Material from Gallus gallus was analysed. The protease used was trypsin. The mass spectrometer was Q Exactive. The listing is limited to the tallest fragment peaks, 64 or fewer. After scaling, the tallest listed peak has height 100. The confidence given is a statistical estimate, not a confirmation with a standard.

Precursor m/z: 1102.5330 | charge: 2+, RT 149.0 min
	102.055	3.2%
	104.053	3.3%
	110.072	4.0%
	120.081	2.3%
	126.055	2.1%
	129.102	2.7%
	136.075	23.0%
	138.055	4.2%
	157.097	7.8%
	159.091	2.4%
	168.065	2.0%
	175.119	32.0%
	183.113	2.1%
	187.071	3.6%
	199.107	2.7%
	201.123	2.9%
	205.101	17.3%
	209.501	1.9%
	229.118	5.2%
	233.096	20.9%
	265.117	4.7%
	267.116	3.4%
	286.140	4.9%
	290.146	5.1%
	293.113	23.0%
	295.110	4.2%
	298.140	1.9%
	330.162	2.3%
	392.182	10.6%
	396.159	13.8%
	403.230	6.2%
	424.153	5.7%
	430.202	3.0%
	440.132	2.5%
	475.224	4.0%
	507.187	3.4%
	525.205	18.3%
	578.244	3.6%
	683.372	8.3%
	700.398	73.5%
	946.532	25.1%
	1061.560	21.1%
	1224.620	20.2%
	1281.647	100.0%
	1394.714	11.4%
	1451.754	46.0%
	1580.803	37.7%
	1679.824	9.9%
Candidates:
  TMYEVEGIGYDFVPTVLDR: 99%
PTMs: none; Formula: C100H150N22O32S; Calculated mass: 2203.0507 Da; Bonds covered: 13 of 18; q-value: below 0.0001; Source protein: Cystathionine beta-synthase (CBS, A0A8V0Y6C9); Position in protein: 327-345; Organism: Gallus gallus
Annotation:
m/z 102.055: immonium E
m/z 104.053: immonium M
m/z 120.081: immonium F
m/z 136.075: immonium Y
m/z 175.119: y1
m/z 183.113: TV-H2O internal
m/z 187.071: EG internal
m/z 199.107: PT internal
m/z 201.123: TV internal
m/z 205.101: a2
m/z 229.118: EV internal
m/z 233.096: b2
m/z 265.117: YE-CO internal
m/z 267.116: MY-CO internal
m/z 286.140: VEG internal
m/z 290.146: y2
m/z 293.113: YE internal
m/z 295.110: MY internal
m/z 392.182: YEV internal
m/z 396.159: b3
m/z 403.230: y3
m/z 424.153: MYE internal
m/z 507.187: b4-H2O
m/z 525.205: b4
m/z 683.372: y6-NH3
m/z 700.398: y6
m/z 946.532: y8
m/z 1061.560: y9
m/z 1224.620: y10
m/z 1281.647: y11
m/z 1451.754: y13
m/z 1580.803: y14